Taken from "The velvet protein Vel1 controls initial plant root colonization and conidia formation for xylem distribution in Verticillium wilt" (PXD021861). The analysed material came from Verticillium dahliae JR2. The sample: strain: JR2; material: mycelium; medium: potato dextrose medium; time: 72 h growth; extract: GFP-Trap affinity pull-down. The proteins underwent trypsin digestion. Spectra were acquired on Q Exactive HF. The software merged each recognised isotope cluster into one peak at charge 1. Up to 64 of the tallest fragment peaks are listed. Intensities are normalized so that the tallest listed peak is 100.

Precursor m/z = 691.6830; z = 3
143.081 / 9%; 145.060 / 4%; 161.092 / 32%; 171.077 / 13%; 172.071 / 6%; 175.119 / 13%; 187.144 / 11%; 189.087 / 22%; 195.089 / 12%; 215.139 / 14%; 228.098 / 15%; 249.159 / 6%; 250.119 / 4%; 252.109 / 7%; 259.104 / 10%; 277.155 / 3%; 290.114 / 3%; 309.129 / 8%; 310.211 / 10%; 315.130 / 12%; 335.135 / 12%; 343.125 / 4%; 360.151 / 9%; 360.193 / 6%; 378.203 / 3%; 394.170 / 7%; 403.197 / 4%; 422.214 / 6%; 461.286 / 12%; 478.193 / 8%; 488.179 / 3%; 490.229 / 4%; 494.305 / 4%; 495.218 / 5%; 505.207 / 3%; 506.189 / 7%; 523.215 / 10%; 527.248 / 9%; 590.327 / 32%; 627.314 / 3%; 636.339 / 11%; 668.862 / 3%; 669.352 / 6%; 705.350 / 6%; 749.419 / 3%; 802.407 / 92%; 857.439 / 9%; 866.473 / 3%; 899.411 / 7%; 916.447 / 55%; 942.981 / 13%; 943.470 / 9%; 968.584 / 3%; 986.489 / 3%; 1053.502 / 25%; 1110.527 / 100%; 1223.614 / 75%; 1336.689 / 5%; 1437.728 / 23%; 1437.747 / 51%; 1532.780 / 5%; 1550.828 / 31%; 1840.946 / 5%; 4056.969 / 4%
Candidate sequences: {"TSGNYITIIGHNPDEGKTR": "99%"}
Modified residues: none; Monoisotopic mass: 2072.0287 Da; Matched intensity: 85%; Cleavages seen: 15 of 18; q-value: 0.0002; Source protein: Uncharacterized protein (BJF96_g1624, A0A444RZD8); Residues: 129-147
Marked peaks: 145.060 [internal SG], 161.092 [a2], 171.077 [b2-H2O], 172.071 [internal GN], 175.119 [y1], 187.144 [internal IT-CO], 189.087 [b2], 195.089 [internal GH], 215.139 [internal IT], 228.098 [b3-H2O], 249.159 [internal YI-CO], 252.109 [internal HN], 259.104 [internal SGN], 277.155 [internal YI], 309.129 [internal GHN], 335.135 [internal GNY], 343.125 [b4-NH3], 360.151 [b4], 360.193 [internal YIT-H2O], 378.203 [internal YIT], 422.214 [internal IGHN], 461.286 [y4], 495.218 [a5], 505.207 [b5-H2O], 506.189 [b5-NH3], 523.215 [b5], 527.248 [internal PDEGK], 590.327 [y5], 627.314 [b12-H2O 2+], 668.862 [y12 2+], 705.350 [y6], 802.407 [y7], 857.439 [y15 2+], 899.411 [y8-NH3], 916.447 [y8], 942.981 [y17 2+], 986.489 [y18 2+], 1053.502 [y9], 1110.527 [y10], 1223.614 [y11], 1336.689 [y12], 1437.747 [y13], 1550.828 [y14]